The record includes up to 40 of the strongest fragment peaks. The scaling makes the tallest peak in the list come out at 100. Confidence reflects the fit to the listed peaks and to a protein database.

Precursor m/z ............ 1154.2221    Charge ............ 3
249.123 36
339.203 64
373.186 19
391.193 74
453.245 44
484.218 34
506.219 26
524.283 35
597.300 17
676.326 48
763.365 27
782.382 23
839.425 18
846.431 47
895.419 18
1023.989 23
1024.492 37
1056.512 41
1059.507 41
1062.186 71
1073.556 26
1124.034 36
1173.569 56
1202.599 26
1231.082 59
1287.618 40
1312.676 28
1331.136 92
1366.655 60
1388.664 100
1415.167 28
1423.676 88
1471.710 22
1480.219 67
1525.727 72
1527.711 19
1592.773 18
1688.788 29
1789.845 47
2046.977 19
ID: EFPQLNASLDVEAGTVTYHGEENLGIAVDSER - 99%
Formula: C149H230N40O55
Calculated monoisotopic mass: 3459.6430 Da
Error: +0.4 ppm
Cleavages seen: 22 of 31
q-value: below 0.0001
From protein: Dihydrolipoamide acetyltransferase component of pyruvate dehydrogenase complex (sucB, Q0RFF3)
Residues: 336-367
Annotated peaks:
249.123 36 [a2]
339.203 64 [int. PQL]
373.186 19 [y3-H2O]
391.193 74 [y3]
453.245 44 [int. PQLN]
484.218 34 [b4-H2O]
506.219 26 [y4]
524.283 35 [int. PQLNA]
597.300 17 [b5-H2O]
676.326 48 [y6]
763.365 27 [y14(2+)]
782.382 23 [b7-H2O]
839.425 18 [?]
846.431 47 [y8]
895.419 18 [y16(2+)]
1023.989 23 [y19(2+)]
1024.492 37 [y19(2+)+i]
1056.512 41 [?]
1059.507 41 [y20(2+)]
1062.186 71 [y30(3+)]
1073.556 26 [y10]
1124.034 36 [y21(2+)]
1173.569 56 [y22(2+)]
1202.599 26 [y11]
1231.082 59 [y23(2+)]
1287.618 40 [y24(2+)]
1312.676 28 [?]
1331.136 92 [y25(2+)]
1366.655 60 [y26(2+)]
1388.664 100 [y13]
1415.167 28 [y27-NH3(2+)]
1423.676 88 [y27(2+)]
1471.710 22 [b14]
1480.219 67 [y28(2+)]
1525.727 72 [y14]
1527.711 19 [?]
1592.773 18 [y30(2+)]
1688.788 29 [y15]
1789.845 47 [y16]
2046.977 19 [y19]

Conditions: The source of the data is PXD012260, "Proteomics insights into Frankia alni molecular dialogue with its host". The specimen is from Frankia alni ACN14a. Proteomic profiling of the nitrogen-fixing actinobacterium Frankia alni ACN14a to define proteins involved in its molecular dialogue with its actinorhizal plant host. The sample: strain: ACN14a. Digested with trypsin. Spectrometer: Q Exactive.